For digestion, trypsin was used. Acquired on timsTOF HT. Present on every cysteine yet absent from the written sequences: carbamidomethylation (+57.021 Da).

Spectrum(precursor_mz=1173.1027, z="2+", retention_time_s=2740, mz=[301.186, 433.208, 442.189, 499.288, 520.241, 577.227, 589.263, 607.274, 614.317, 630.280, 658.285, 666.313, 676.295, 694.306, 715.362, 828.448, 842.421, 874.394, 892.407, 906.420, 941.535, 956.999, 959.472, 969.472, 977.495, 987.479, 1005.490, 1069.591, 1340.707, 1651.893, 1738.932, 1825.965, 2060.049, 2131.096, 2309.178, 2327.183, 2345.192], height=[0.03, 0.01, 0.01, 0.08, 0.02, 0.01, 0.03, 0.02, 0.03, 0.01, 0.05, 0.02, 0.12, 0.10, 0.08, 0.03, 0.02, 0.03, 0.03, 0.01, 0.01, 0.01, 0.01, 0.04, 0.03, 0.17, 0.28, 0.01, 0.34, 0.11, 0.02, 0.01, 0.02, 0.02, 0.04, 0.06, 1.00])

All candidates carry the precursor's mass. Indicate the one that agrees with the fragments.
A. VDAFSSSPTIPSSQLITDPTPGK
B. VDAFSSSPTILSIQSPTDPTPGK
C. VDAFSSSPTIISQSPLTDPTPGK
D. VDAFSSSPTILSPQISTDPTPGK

Best fit: A
The b and y ions that match come to 20 for A, 17 for B, 18 for C and 17 for D.

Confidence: near certain, 99%
Peak annotations: 301.186 y3, 433.208 b4, 499.288 y5, 520.241 b5, 589.263 b6-H2O, 607.274 b6, 614.317 y6, 666.313 a7, 676.295 b7-H2O, 694.306 b7, 715.362 y7, 828.448 y8, 874.394 b9-H2O, 892.407 b9, 941.535 y9, 956.999 y19 2+, 977.495 a10, 987.479 b10-H2O, 1005.490 b10, 1069.591 y10, 1340.707 y13, 1651.893 y16, 1738.932 y17, 1825.965 y18, 2060.049 y20, 2131.096 y21, 2345.192 precursor